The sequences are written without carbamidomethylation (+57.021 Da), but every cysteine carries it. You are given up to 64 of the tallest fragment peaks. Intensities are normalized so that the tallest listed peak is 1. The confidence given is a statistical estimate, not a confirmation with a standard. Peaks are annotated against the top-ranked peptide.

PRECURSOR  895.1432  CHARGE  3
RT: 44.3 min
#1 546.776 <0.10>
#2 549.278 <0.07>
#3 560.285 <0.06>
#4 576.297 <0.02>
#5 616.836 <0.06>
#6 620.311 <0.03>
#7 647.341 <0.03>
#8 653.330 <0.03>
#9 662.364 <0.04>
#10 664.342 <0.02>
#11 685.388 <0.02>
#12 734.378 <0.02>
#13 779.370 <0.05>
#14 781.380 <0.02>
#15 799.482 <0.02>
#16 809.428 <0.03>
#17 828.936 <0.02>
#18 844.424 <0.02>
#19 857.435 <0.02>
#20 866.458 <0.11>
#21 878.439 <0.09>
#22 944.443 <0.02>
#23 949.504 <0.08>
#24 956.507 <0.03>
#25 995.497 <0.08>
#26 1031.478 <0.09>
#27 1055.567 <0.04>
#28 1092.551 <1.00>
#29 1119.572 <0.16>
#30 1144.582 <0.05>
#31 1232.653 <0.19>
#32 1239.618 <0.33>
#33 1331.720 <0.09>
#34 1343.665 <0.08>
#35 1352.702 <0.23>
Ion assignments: 549.278 -> y5, 662.364 -> y6, 809.428 -> y7, 866.458 -> y8, 995.497 -> y9, 1092.551 -> y10, 546.776 -> y10++, 1239.618 -> y11, 620.311 -> y11++, 1352.702 -> y12, 576.297 -> b5, 647.341 -> b6, 734.378 -> b7, 1119.572 -> b11, 560.285 -> b11++, 1232.653 -> b12, 616.836 -> b12++, 1331.720 -> b13
ID: YIVEAASKGAELVLFPEGFIGGYPR [high]
PTMs: none; Precursor mass error: +0.8 ppm; Backbone bonds with an ion: 13 of 24; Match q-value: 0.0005; Neutral mass: 2682.408 Da; Residues the ladder does not order: Y1-A5, K8-E11, G21-R25

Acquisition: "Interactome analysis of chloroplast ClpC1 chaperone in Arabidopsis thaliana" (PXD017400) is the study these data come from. The sample was prepared from Arabidopsis thaliana. Sample conditions: material: rosette leaf, StrepTactin affinity eluate. Enzyme: trypsin. Data were collected on Q Exactive.